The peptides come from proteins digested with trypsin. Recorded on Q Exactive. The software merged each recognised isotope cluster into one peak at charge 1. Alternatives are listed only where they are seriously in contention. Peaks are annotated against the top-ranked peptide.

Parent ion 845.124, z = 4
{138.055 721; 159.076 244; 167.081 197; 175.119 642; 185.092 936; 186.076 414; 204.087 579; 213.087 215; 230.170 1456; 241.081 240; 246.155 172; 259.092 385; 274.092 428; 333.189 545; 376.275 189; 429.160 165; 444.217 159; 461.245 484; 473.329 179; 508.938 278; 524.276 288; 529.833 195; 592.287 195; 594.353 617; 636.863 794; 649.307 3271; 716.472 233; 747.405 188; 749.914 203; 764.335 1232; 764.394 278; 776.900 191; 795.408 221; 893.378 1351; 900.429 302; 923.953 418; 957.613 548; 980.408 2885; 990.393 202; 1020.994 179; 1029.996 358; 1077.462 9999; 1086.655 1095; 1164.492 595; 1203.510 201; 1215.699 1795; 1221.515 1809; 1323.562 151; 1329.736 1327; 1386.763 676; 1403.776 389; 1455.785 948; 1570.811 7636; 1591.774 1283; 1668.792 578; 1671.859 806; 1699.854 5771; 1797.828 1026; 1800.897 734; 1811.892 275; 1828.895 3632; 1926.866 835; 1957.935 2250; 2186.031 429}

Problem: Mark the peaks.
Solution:
m/z 159.08: internal TG
m/z 167.08: internal SP-18
m/z 175.12: y1
m/z 185.09: internal SP
m/z 230.17: tag ion
m/z 241.08: internal EE-18
m/z 246.16: y2
m/z 259.09: internal EE
m/z 333.19: y3
m/z 429.16: internal PSED
m/z 444.22: y4-17
m/z 461.25: y4
m/z 592.29: y5
m/z 636.86: b7^2+
m/z 649.31: y6
m/z 716.47: b2
m/z 764.34: y7
m/z 893.38: y8
m/z 957.61: b4
m/z 980.41: y9
m/z 1030.00: b15-98^2+
m/z 1077.46: y10
m/z 1086.66: b5
m/z 1164.49: y11
m/z 1203.51: y12-18
m/z 1215.70: b6
m/z 1221.52: y12
m/z 1329.74: b8
m/z 1386.76: b9
m/z 1455.79: b10-98
m/z 1570.81: b11-98
m/z 1668.79: b11
m/z 1699.85: b12-98
m/z 1797.83: b12
m/z 1828.90: b13-98
m/z 1926.87: b13
m/z 1957.94: b14-98

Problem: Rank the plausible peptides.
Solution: [TMT6plex]-EK[TMT6plex]LQEEGGGS[Phospho]DEEETGSPSEDGMQSAR (confidence 98%)

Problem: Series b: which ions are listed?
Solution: b2, b4, b5, b6, b7, b8, b9, b11, b12 and b13.

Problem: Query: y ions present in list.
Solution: y1, y2, y3, y4, y5, y6, y7, y8, y9, y10, y11 and y12.

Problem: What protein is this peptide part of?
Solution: Periodic tryptophan protein 1 homolog (PWP1, Q13610), residues 41 to 67.